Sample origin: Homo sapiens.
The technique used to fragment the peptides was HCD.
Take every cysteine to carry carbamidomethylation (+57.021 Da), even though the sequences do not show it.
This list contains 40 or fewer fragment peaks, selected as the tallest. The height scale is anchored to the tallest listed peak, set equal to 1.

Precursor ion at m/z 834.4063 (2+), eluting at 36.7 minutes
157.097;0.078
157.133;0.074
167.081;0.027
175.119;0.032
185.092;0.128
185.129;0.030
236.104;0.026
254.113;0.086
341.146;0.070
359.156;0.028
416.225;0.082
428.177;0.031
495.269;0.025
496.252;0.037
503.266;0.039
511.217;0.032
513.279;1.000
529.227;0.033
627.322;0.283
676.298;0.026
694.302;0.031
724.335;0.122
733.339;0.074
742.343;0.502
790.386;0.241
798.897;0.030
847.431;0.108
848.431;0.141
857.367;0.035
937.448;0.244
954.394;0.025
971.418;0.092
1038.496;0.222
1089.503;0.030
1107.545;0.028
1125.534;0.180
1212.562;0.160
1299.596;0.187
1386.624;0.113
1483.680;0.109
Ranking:
* ALPSSSSTFYNPPSGR (secure)
PTMs: none
Chemical formula: C73H110N20O25
Calculated monoisotopic mass: 1666.7951 Da
Precursor error: +1.8 ppm
Cleavages seen: 12 of 15
Taxon: Homo sapiens
Measured neutral mass: 1666.798 Da
Residues whose order the peaks leave open: A1-L2, P13-G15
What each peak is:
- 513.279: y5
- 742.343: y14(2+)
- 627.322: y6
- 937.448: y8
- 790.386: y7
- 1038.496: y9
- 1299.596: y12
- 1125.534: y10
- 1212.562: y11
- 185.092: internal-PS
- 1386.624: y13
- 1483.680: y14
- 416.225: y4
- 157.097: internal-PS-28
- 157.133: a2
- 733.339: y14-18(2+)
- 496.252: y5-17
- 175.119: y1
- 185.129: b2
- 359.156: internal-PSSS
- 167.081: internal-PS-18
- 495.269: y5-18